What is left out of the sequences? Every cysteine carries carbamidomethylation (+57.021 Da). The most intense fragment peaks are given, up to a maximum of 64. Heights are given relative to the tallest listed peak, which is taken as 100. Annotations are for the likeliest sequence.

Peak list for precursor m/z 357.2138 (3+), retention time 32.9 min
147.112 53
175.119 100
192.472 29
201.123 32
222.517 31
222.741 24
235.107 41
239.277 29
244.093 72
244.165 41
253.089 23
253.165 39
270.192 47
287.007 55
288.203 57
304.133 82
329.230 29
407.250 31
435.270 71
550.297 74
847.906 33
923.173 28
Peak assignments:
mz,ion
175.119,y1+ +R
288.203,y2+ +L
435.270,y3+ +F
550.297,y4+ +D
270.192,b2+ +LR
407.250,b3+ +H
253.165,b2-NH3+
Assignment: LRHLDFLR
Chance of being right: 0.99
Close rivals: none
Modified residues: none
Intensity explained: 41%
Backbone bonds with an ion: 6 of 7
From protein: Microtubule associated protein 1A (MAP1A, A0A3Q1M9Z4)
Position in protein: 521-528
Neutral mass: 1068.620 Da
Stretches of unproven order: L1-R2

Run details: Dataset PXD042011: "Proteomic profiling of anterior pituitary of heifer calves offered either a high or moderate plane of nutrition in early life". Sample source (organism): Bos taurus. Conditions of this sample: material: anterior pituitary; time: 21 weeks of age. The digest was prepared with trypsin. Measured on Q Exactive HF (HCD).